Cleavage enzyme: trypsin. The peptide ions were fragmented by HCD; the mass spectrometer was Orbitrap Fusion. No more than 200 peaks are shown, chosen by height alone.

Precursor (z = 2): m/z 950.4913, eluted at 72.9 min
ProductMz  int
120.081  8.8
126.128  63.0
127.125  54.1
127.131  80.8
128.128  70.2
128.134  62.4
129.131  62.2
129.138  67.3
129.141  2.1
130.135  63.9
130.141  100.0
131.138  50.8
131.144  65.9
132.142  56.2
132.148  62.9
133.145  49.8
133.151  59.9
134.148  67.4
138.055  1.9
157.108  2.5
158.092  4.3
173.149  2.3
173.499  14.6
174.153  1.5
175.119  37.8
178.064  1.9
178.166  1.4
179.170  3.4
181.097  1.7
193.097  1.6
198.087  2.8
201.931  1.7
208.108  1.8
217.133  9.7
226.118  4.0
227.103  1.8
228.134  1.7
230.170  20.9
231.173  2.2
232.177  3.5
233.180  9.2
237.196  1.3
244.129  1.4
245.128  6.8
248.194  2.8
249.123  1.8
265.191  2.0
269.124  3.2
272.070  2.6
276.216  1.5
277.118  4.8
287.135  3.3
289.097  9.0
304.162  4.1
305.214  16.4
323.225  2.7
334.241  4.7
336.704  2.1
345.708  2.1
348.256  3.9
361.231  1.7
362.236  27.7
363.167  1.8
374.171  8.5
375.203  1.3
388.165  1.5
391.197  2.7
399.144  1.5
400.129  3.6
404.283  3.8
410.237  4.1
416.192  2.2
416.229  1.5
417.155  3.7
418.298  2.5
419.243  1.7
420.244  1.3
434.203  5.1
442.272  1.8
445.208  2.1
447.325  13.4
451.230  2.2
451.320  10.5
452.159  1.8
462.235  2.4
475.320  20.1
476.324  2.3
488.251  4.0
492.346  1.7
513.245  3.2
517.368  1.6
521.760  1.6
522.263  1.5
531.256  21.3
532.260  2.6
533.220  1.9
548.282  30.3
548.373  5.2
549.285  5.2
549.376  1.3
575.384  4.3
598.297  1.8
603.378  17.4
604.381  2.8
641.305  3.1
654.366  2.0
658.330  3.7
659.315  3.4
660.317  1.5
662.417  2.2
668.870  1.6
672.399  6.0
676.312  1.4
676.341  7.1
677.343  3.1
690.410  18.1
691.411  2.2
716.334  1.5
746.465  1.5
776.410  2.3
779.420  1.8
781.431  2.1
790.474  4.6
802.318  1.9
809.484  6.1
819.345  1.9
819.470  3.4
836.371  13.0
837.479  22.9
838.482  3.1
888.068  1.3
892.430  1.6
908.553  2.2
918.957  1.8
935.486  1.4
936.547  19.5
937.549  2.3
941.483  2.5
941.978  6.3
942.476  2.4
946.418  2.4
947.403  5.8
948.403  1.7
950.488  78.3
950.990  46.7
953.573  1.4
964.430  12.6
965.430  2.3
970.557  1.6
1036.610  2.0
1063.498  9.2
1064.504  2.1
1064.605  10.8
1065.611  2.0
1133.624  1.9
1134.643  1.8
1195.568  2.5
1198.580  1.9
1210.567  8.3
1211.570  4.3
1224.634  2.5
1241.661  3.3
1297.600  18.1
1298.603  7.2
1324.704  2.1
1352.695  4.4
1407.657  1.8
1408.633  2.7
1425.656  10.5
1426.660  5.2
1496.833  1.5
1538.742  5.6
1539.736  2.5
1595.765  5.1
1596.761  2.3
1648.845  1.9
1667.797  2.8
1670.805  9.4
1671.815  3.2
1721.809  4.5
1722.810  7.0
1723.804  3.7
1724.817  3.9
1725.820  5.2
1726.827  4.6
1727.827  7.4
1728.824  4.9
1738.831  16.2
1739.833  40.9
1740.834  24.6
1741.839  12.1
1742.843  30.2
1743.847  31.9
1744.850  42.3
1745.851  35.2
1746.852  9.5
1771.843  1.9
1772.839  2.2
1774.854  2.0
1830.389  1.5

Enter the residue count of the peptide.
It contains 13 residues.

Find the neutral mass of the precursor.
First m/z − 1.00728, then × 2: 1898.968 Da.

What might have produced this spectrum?
[+304.2071]-GLQSFVQC[+57.0215]QPFER
P(correct): 0.99

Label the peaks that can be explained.
120.08 (imm F); 126.13 (reporter); 127.13 (reporter); 127.13 (reporter); 128.13 (reporter); 128.13 (reporter); 129.13 (reporter); 129.14 (reporter); 129.14 (reporter); 130.14 (reporter); 130.14 (reporter); 131.14 (reporter); 131.14 (reporter); 132.14 (reporter); 132.15 (reporter); 133.15 (reporter); 133.15 (reporter); 134.15 (reporter); 157.11 (y1-H2O+); 158.09 (y1-NH3+); 175.12 (y1+); 217.13 (int(PF-CO)); 226.12 (int(QP)); 228.13 (int(VQ)); 245.13 (int(PF)); 249.12 (int(FE-CO)); 277.12 (int(FE)); 287.14 (y2-NH3+); 289.10 (int(QC[+57.0215])); 304.16 (y2+); 305.21 (intact tag); 334.24 (a1+); 362.24 (b1+); 363.17 (int(QSF)); 374.17 (int(PFE)); 375.20 (int(FVQ)); 388.17 (int(VQC[+57.0215])); 417.16 (int(QC[+57.0215]Q)); 434.20 (y3-NH3+); 447.33 (a2+); 451.23 (y3+); 462.24 (int(QSFV)); 475.32 (b2+); 476.32 (b2+ M+1); 531.26 (y4-NH3+); 532.26 (y4-NH3+ M+1); 533.22 (int(C[+57.0215]QPF)); 548.28 (y4+); 549.29 (y4+ M+1); 575.38 (a3+); 603.38 (b3+); 604.38 (b3+ M+1); 658.33 (y5-H2O+); 659.32 (y5-NH3+); 660.32 (y5-NH3+ M+1); 662.42 (a4+); 672.40 (b4-H2O+); 676.34 (y5+); 677.34 (y5+ M+1); 690.41 (b4+); 691.41 (b4+ M+1); 809.48 (a5+); 819.35 (y6-NH3+); 819.47 (b5-H2O+); 836.37 (y6+); 837.48 (b5+); 838.48 (b5+ M+1); 908.55 (a6+); 936.55 (b6+); 937.55 (b6+ M+1); 941.48 (p-H2O++); 941.98 (p-NH3++); 942.48 (p-NH3++ M+1); 946.42 (y7-H2O+); 947.40 (y7-NH3+); 948.40 (y7-NH3+ M+1); 950.49 (p++); 950.99 (p++ M+1); 964.43 (y7+); 965.43 (y7+ M+1); 1036.61 (a7+); 1063.50 (y8+); 1064.50 (y8+ M+1); 1064.61 (b7+); 1065.61 (b7+ M+1); 1210.57 (y9+); 1211.57 (y9+ M+1); 1224.63 (b8+); 1297.60 (y10+); 1298.60 (y10+ M+1); 1324.70 (a9+); 1352.70 (b9+); 1407.66 (y11-H2O+); 1408.63 (y11-NH3+); 1425.66 (y11+); 1426.66 (y11+ M+1); 1538.74 (y12+); 1539.74 (y12+ M+1)